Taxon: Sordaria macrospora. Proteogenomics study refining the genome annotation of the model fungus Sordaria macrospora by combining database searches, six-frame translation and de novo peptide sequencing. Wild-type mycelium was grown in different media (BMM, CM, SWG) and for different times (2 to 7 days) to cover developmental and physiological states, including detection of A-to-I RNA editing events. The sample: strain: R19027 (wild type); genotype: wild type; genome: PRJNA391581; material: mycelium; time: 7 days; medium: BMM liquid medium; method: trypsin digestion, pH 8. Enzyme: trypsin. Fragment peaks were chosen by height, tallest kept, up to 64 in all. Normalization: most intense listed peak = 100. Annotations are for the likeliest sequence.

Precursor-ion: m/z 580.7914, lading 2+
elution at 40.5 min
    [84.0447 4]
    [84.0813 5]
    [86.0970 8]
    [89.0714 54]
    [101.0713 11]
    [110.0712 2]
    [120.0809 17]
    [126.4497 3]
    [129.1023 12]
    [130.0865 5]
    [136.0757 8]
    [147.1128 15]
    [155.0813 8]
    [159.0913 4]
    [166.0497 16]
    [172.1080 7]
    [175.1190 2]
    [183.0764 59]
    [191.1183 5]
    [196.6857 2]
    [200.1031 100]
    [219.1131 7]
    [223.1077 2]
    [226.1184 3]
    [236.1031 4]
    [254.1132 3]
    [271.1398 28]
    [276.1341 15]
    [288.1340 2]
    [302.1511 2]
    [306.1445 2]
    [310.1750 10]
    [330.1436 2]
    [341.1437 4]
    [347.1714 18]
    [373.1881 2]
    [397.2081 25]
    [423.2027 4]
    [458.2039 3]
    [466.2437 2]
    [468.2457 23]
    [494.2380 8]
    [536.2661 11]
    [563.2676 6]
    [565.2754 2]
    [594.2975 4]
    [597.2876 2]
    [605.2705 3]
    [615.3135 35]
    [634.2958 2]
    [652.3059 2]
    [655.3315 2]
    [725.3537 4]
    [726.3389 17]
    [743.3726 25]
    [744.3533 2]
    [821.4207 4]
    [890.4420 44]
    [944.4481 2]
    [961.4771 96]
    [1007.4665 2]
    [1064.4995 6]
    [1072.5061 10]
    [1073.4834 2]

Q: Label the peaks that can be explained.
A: 200.1031 -> b2, 961.4771 -> y8, 183.0764 -> b2-NH3, 890.4420 -> y7, 615.3135 -> y5, 271.1398 -> b3, 397.2081 -> y3, 743.3726 -> y6, 468.2457 -> y4, 347.1714 -> internal QAF, 120.0809 -> imm(F), 726.3389 -> y6-NH3, 147.1128 -> y1, 276.1341 -> internal FQ, 129.1023 -> y1-H2O, 536.2661 -> y9-H2O(2+), 101.0713 -> imm(Q), 1072.5061 -> y9-NH3, 310.1750 -> y2, 136.0757 -> imm(Y), 494.2380 -> internal AFQF, 219.1131 -> internal AF, 172.1080 -> a2, 130.0865 -> y1-NH3, 191.1183 -> internal AF-CO, 84.0813 -> imm(K-NH3), 84.0447 -> imm(Q-NH3), 423.2027 -> internal FQF, 254.1132 -> b3-NH3, 944.4481 -> y8-NH3, 288.1340 -> internal FAS-H2O, 306.1445 -> internal FAS

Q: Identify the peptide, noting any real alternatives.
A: AQAFQFASYK, 0.99